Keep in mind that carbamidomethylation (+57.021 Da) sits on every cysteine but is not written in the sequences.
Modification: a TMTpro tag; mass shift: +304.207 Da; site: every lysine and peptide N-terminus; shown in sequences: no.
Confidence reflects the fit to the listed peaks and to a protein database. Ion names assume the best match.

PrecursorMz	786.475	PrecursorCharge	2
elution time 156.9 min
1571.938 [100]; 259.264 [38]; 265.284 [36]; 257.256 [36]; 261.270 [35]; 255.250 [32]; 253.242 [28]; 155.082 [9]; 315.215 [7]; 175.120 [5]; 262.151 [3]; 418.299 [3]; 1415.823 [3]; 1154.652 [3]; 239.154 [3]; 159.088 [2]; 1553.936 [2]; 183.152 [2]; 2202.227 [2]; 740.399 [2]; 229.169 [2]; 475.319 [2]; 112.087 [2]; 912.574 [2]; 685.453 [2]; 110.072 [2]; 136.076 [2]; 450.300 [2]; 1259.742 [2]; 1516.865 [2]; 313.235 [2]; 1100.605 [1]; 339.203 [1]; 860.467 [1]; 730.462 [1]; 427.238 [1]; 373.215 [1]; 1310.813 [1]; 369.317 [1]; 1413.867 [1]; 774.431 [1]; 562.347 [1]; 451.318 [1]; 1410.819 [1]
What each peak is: y1+ +R (175.120) | y2+ +S (262.151) | y11+ (1154.652) | b1+ +L (418.299) | b2+ +G (475.319) | b4+ +PL (685.453) | b6+ +LN (912.574) | b10+ (1310.813) | precursor+ (1571.938) | R-NH3 immonium (112.087)
Peptide call: LGPLLNVLADSR
Probability correct: 90%
Chemical formula: C64[13C]7H123N17[15N]2O20
Theoretical neutral mass: 1570.9367 Da
Matched intensity: 32%
Bond coverage: 6 of 11
Precursor neutral mass: 1570.935 Da

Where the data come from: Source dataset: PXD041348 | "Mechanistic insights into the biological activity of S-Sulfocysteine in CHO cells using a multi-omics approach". Source organism: Cricetulus griseus. Experimental condition: run type: fraction series; strain: CHO-K1 GS; material: cells; extract: tryptic peptides, high pH reversed-phase fraction; fraction: fraction 4. Protein digestion was performed with trypsin. Acquired on timsTOF Pro.